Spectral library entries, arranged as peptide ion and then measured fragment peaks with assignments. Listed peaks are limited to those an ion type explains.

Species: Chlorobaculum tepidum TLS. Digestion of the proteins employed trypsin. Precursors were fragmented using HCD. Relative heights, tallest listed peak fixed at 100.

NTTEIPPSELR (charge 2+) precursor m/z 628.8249
188.103	11	a2
198.087	5	b2-H2O
199.070	6	b2-NH3
216.098	23	b2
288.203	9	y2
299.135	10	b3-H2O
349.696	7	y6++
428.178	12	b4-H2O
601.329	9	y5
698.383	100	y6
811.468	16	y7
940.515	13	y8
1041.563	13	y9
Certainty: very high, 99%

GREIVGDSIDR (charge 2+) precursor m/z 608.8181
197.103	27	b2-NH3
214.129	16	b2
229.119	10	int ID
273.119	19	y2-NH3
326.146	22	b3-NH3
439.233	14	b4-NH3
490.262	96	y4
555.327	15	b5
662.310	46	y6
727.373	100	b7
761.377	35	y7
814.410	27	b8
874.461	22	y8
1003.507	29	y9
1042.517	82	b10
Certainty: very high, 99%

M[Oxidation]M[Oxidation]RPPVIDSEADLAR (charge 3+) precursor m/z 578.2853
359.241	20	y3
372.681	20	b6++
474.264	26	y4
545.305	39	y5
674.347	22	y6
680.353	31	b6-CH4SO
744.352	40	b6
761.378	61	y7
876.406	100	y8
989.486	34	y9
Certainty: very high, 99%